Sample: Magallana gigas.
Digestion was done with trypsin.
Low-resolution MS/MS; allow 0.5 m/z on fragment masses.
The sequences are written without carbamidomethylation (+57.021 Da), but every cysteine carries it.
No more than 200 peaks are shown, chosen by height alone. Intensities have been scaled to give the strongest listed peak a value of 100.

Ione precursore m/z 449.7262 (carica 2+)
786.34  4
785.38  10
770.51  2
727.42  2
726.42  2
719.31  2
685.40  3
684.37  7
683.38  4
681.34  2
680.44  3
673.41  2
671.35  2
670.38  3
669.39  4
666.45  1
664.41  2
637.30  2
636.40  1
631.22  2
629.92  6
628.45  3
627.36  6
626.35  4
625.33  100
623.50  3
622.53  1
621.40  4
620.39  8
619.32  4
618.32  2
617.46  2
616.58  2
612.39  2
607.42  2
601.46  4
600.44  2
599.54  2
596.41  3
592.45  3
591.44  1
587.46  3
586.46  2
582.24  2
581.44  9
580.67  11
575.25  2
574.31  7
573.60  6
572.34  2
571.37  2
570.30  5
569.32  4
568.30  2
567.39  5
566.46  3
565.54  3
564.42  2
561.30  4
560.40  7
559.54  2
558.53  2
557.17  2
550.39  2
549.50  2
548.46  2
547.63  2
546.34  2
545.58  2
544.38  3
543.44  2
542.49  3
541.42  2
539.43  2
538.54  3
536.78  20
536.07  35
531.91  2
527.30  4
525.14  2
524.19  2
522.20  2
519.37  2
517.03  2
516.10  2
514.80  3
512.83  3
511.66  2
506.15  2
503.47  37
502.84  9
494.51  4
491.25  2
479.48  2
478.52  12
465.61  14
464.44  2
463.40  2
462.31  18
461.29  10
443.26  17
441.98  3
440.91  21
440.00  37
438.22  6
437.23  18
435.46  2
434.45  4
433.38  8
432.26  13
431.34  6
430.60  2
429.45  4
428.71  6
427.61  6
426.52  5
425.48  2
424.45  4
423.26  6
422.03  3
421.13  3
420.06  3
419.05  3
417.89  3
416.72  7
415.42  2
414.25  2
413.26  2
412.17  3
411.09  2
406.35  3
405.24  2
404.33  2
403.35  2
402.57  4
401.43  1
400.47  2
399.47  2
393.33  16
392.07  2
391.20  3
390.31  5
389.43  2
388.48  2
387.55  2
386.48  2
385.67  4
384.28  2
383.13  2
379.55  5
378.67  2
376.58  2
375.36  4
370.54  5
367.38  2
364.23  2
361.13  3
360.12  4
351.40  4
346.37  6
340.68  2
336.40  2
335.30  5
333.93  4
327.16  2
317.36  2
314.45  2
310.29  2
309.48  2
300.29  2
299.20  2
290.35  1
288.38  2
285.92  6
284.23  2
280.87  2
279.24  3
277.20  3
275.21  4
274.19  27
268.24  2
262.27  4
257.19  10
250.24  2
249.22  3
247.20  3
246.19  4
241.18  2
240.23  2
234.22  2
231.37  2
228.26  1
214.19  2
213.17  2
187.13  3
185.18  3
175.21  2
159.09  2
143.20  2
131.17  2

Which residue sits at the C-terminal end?
Arginine, written R.

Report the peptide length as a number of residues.
7 residues in total.

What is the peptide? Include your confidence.
LCYSLSR
Chance of being right: 0.95

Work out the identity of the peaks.
y2 262.27, y3 375.36, y4 462.31, y5 625.33, y6 785.38, y6++ 393.33, b2 274.19, b3 437.23, b5 637.30, b5-H2O 619.32, a2 246.19, b3 M+1 438.22, y4 M+1 463.40, y5 M+1 626.35, y6 M+1 786.34

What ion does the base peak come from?
The ion observed at m/z 625.33 is y5. It represents the last 5 residues (YSLSR), charge 1+.